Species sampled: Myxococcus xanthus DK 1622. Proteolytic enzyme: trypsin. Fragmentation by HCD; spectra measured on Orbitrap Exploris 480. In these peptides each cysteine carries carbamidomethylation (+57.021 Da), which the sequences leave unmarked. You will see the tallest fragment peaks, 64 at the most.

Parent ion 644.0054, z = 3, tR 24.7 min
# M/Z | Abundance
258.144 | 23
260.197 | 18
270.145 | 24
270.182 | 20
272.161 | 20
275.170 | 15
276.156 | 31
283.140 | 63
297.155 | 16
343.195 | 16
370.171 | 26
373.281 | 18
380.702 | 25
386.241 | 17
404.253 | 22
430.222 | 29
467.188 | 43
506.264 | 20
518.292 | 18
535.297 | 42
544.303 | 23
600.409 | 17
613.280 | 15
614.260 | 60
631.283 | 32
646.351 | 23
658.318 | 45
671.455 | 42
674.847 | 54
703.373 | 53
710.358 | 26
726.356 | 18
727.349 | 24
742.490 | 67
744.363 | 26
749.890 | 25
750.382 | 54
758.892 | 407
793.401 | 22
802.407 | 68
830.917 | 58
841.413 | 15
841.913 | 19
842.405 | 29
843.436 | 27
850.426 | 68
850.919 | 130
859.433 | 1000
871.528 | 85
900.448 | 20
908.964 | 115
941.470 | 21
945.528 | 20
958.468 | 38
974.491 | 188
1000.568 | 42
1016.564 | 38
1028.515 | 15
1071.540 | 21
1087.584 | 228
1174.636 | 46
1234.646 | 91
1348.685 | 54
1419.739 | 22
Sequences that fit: {"LVGGSPANFLDVGGGANKEK": 0.99}
Mods: none
Error: -0.6 ppm
Share of listed intensity explained: 76%
Bonds covered: 17 of 19
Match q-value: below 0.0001
Protein: Succinate--CoA ligase [ADP-forming] subunit beta (sucC, Q1D6I9)
Location: 278-297
Taxon: Myxococcus xanthus
Measured neutral mass: 1928.994 Da
Interpreted peaks: 258.144 = y2-18, 270.182 = b3, 276.156 = y2, 283.140 = int. PAN, 370.171 = int. SPAN, 380.702 = y8(2+), 386.241 = y3-18, 404.253 = y3, 518.292 = y4, 646.351 = y6, 658.318 = int. PANFLD, 674.847 = y13(2+), 703.373 = y7, 710.358 = y14(2+), 749.890 = y15-18(2+), 750.382 = y15-17(2+), 758.892 = y15(2+), 793.401 = y16-18(2+), 802.407 = y16(2+), 830.917 = y17(2+), 843.436 = b9, 850.426 = y18-18(2+), 850.919 = y18-17(2+), 859.433 = y18(2+), 900.448 = y19-17(2+), 908.964 = y19(2+), 974.491 = y10, 1071.540 = b11, 1087.584 = y11, 1234.646 = y12, 1348.685 = y13, 1419.739 = y14